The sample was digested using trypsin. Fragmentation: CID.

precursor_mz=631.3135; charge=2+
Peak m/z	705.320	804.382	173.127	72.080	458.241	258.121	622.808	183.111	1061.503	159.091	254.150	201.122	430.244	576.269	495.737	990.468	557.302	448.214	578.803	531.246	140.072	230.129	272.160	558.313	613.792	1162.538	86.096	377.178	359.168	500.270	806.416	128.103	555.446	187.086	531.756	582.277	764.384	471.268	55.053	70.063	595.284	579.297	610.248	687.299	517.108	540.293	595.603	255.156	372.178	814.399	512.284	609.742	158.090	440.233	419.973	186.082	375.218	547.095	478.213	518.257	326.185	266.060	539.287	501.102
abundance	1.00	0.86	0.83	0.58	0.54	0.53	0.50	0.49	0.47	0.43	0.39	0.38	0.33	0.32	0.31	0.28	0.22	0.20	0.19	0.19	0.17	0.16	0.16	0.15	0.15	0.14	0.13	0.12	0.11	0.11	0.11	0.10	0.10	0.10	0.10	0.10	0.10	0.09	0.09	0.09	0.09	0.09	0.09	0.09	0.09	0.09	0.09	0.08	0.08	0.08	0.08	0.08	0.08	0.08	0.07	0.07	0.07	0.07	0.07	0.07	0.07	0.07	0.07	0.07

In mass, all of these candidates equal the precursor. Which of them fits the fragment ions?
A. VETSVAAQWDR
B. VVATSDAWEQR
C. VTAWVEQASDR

Which one? C, VTAWVEQASDR. Matched b and y ions by option: 1 for A, 1 for B and 15 for C.

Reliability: 99%
Annotation: 377.178 = y3, 448.214 = y4, 576.269 = y5, 705.320 = y6, 804.382 = y7, 990.468 = y8, 495.737 = y8²⁺, 1061.503 = y9, 531.246 = y9²⁺, 1162.538 = y10, 201.122 = b2, 272.160 = b3, 458.241 = b4, 557.302 = b5, 814.399 = b7, 158.090 = y1-NH3, 359.168 = y3-H2O, 687.299 = y6-H2O, 183.111 = b2-H2O, 254.150 = b3-H2O, 440.233 = b4-H2O, 173.127 = a2, 430.244 = a4, 622.808 = prec-NH3²⁺, 230.129 = int(AW-CO), 258.121 = int(AW), 72.080 = imm(V), 159.091 = imm(W)